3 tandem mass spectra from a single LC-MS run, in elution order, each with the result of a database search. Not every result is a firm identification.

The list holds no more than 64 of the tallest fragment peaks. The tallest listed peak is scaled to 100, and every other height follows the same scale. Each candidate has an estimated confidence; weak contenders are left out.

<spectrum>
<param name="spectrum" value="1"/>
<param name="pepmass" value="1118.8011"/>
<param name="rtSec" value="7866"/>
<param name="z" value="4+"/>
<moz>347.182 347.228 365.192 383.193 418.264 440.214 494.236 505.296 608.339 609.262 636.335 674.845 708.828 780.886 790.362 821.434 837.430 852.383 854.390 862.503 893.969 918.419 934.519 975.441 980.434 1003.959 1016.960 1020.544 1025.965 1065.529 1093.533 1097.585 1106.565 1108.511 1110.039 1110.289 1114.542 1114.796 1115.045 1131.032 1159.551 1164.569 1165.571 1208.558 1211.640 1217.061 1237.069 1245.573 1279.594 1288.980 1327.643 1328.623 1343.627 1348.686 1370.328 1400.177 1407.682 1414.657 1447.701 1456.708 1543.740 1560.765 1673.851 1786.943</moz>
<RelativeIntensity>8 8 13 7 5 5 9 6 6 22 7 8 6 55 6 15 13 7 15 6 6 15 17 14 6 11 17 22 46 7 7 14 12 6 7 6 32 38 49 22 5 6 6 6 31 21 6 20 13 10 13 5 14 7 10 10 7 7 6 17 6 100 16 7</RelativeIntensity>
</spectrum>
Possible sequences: unassigned
Observed mass: 4471.175 Da

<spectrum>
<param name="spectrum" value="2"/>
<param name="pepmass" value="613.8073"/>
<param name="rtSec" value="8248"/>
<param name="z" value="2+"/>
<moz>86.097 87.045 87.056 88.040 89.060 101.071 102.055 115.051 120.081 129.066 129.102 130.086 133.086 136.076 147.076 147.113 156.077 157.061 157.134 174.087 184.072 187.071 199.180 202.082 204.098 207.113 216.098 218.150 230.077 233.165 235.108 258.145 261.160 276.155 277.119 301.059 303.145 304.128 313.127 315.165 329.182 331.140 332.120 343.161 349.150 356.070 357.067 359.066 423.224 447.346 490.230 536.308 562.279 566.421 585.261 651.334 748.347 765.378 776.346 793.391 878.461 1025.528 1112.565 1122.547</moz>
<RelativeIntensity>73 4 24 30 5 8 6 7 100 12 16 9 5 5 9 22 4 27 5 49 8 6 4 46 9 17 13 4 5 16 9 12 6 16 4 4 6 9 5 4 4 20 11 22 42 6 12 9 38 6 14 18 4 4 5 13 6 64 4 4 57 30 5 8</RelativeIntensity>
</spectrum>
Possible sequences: unidentified
Observed mass: 1225.600 Da

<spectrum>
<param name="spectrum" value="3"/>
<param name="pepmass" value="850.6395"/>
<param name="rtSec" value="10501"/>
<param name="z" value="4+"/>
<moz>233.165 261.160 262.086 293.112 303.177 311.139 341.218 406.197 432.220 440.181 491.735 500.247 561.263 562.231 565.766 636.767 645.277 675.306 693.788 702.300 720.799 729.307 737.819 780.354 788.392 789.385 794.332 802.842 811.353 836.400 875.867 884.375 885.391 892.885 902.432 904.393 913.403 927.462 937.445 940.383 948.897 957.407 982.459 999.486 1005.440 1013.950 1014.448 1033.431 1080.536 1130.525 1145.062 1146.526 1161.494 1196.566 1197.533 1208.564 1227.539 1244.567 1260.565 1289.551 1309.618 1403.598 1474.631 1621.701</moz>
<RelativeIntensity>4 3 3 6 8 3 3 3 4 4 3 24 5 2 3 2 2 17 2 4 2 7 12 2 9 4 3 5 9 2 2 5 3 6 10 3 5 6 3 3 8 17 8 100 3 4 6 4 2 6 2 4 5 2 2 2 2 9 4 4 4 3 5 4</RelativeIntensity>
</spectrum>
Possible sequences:
* ADNNFNK[+100.0160]EQQNAFYEILNM[+15.9949]PNLNEEQR 99%
Molecular formula: C144H215N41O53S
Explained intensity: 81%
From protein: Immunoglobulin G-binding protein A (spa, P38507)
Observed mass: 3398.529 Da
Ions assigned: y8 = 999.486, y8++ = 500.247, y5 = 675.306, b15++ = 957.407, b12++ = 737.819, y7 = 902.432, y6 = 788.392, b13++ = 811.353, y2 = 303.177, y8-NH3 = 982.459, b15-NH3++ = 948.897, b12-NH3++ = 729.307, b14++ = 892.885, b16++ isotope = 1014.448, b13-NH3++ = 802.842, y4 = 561.263, b9 = 1161.494, b12 = 1474.631, b14-NH3++ = 884.375, y3 = 432.220, b13 = 1621.701, y10 = 1260.565, int(FYE) = 440.181, b8 = 1033.431, y9 = 1146.526, b16++ = 1013.950, b11++ = 702.300, b10 = 1289.551, b16-NH3++ = 1005.440, b7 = 904.393, b11 = 1403.598, int(YEI) = 406.197, int(FY) = 311.139, y8-NH3++ = 491.735, int(NM[+15.9949]) = 262.086, int(ILN) = 341.218, b11-NH3++ = 693.788, y10-CH4SO = 1196.566, b10++ = 645.277, b5 = 562.231, b10-NH3++ = 636.767

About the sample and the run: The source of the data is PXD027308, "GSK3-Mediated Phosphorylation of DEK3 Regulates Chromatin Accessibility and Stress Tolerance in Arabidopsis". Sample species: Arabidopsis thaliana. The study asks how GSK3 (ASKβ/AtSK31)-mediated phosphorylation of the chromatin protein DEK3 at T313 changes nuclear DEK3 protein complexes in Arabidopsis. GFP immunoprecipitations from cross-linked nuclear extracts of seedlings expressing wild-type DEK3-GFP, phospho-null T313A or phospho-mimic T313D DEK3-GFP were compared with untagged Col-0 controls, in three batches. The sample: material: seedling nuclei; time: 10 days old; genotype: DEK3 T313D-GFP (phospho-mimic); treatment: GFP immunoprecipitation; extract: anti-GFP pull-down of cross-linked nuclear extract. Digested with trypsin. Run on Q Exactive, fragmented with HCD.